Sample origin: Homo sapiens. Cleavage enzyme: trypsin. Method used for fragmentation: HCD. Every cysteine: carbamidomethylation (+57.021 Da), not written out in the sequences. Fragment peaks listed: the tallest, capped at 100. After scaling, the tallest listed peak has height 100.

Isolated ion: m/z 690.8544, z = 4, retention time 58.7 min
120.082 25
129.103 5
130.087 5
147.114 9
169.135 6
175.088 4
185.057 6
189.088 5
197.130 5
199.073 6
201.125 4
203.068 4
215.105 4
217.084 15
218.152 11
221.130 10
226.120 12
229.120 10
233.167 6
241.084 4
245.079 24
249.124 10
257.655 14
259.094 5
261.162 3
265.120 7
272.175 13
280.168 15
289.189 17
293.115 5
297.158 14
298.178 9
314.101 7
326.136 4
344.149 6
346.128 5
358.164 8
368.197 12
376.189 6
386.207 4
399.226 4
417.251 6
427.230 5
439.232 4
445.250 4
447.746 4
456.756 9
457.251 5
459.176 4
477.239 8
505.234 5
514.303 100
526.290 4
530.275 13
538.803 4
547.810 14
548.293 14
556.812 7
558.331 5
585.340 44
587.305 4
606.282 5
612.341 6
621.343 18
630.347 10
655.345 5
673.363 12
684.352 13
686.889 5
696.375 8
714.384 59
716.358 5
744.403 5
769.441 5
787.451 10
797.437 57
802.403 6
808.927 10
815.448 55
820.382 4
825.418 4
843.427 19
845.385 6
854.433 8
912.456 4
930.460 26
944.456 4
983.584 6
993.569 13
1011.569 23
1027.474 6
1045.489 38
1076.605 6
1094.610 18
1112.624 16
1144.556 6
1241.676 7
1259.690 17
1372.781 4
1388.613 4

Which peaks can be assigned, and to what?
147.11: y1 +K, 218.15: y2 +A, 289.19: y3 +A, 417.25: y4 +Q, 514.30: y5 +P, 257.66: y5²⁺, 585.34: y6 +A, 714.38: y7 +E, 843.43: y8 +E, 930.46: y9 +S, 1045.49: y10 +D, 1144.56: y11 +V, 293.12: b2 +EY, 548.29: b4 +VR, 815.45: b7 +PGL, 456.76: b8²⁺ +P, 1011.57: b9 +V, 1112.62: b10 +T, 556.81: b10²⁺, 1259.69: b11 +F, 630.35: b11²⁺, 1372.78: b12 +I, 686.89: b12²⁺, 744.40: b13²⁺ +D, 808.93: b14²⁺ +E, 129.10: y1-H2O, 130.09: y1-NH3, 201.13: y2-NH3, 696.38: y7-H2O, 825.42: y8-H2O, 912.46: y9-H2O, 1027.47: y10-H2O, 530.28: b4-H2O, 684.35: b6-H2O, 797.44: b7-H2O, 399.23: b7-H2O²⁺, 447.75: b8-H2O²⁺, 993.57: b9-H2O, 1094.61: b10-H2O, 547.81: b10-H2O²⁺, 1241.68: b11-H2O, 621.34: b11-H2O²⁺, 265.12: a2, 787.45: a7, 169.14: int. PV-CO, 185.06: int. DS-H2O, 189.09: int. SE-CO, 197.13: int. PV, 199.07: int. SE-H2O, 203.07: int. DS, 215.11: int. VD, 217.08: int. SE, 221.13: int. TF-CO, 226.12: int. PQ, 229.12: int. ID, 233.17: int. FI-CO, 241.08: int. EE-H2O, 245.08: int. DE, 249.12: int. TF, 259.09: int. EE, 261.16: int. FI, 280.17: int. PVT-H2O, 297.16: int. APQ, 298.18: int. PVT, 326.14: int. DEV-H2O, 344.15: int. DEV, 346.13: int. SEE, 358.16: int. IDE, 368.20: int. APQA, 376.19: int. FID, 445.25: int. PVTF, 459.18: int. DEVD, 477.24: int. TFID, 505.23: int. FIDE, 558.33: int. PVTFI, 673.36: int. PVTFID, 120.08: imm(F)

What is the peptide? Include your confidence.
EYVRPGLPVTFIDEVDSEEAPQAAK (confidence 99%)

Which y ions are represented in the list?
y1, y2, y3, y4, y5, y6, y7, y8, y9, y10 and y11.

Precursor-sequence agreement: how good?
By calculation the m/z is 690.8486, which means an error of +8.4 ppm.

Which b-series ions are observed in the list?
b2, b4, b7, b8, b9, b10, b11, b12, b13 and b14.

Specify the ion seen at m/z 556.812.
At m/z 556.812 the ion is b10²⁺, which denotes the first 10 residues (EYVRPGLPVT), charge 2+.